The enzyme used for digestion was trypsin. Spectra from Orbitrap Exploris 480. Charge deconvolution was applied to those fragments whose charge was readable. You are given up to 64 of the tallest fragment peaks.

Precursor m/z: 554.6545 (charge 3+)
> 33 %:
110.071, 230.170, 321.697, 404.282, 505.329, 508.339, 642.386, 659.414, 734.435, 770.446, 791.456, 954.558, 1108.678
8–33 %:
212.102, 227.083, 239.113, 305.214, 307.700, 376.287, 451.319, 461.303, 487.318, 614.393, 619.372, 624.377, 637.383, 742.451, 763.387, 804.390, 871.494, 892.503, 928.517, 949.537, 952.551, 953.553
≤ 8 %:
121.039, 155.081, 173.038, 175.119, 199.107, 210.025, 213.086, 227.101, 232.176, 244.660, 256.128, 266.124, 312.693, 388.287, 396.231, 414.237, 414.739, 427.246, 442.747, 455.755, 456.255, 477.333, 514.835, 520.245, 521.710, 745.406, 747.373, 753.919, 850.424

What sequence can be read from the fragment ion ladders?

The uncharged mass of the precursor at m/z 554.6545 (3+) is 1660.942 Da.

Here is the y series, read from the C-terminus and starting from water plus a proton (19.018):
y1 451.319: +432.301 = K(+304.21)
y2 508.339: +57.020 = G
y3 637.383: +129.044 = E
y4 734.435: +97.052 = P
y5 791.456: +57.021 = G
y6 892.503: +101.047 = T
End of the y ladder to MH+: 769.45 = unidentified residues

b series | from N-terminus | start H+ (1.007):
b1 404.282: +403.275 = V with the terminal +304.21
b2 505.329: +101.047 = T
b3 642.386: +137.057 = H
b4 770.446: +128.060 = Q
b5 871.494: +101.048 = T
b6 928.517: +57.023 = G

The matched sequence, (tmtpro)-VTHQTGPEGK(tmtpro), has a theoretical mass of 1660.939 Da.

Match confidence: 0.99
Fragment assignments: imm H at 110.07 | b2 at 505.33 | b4 at 770.45 | y2 at 508.34 | b3 at 642.39 | y4 at 734.44 | b1 at 404.28 | y5 at 791.46 | b3²⁺ at 321.70 | y3 at 637.38 | y6 at 892.50 | a4 at 742.45 | a3 at 614.39 | b2-H2O at 487.32 | whole tag at 305.21 | y1 at 451.32 | y3-H2O at 619.37 | b6 at 928.52 | a1 at 376.29 | b3-H2O at 624.38 | b5 at 871.49 | int TH at 239.11 | int PE-CO at 199.11 | b3-H2O²⁺ at 312.69 | b5-H2O²⁺ at 427.25 | int GP at 155.08 | int PE at 227.10 | b6-H2O²⁺ iso1 at 456.26 | b6-H2O²⁺ at 455.76 | a2 at 477.33 | int HQ at 266.12 | y5²⁺ at 396.23 | int TGP at 256.13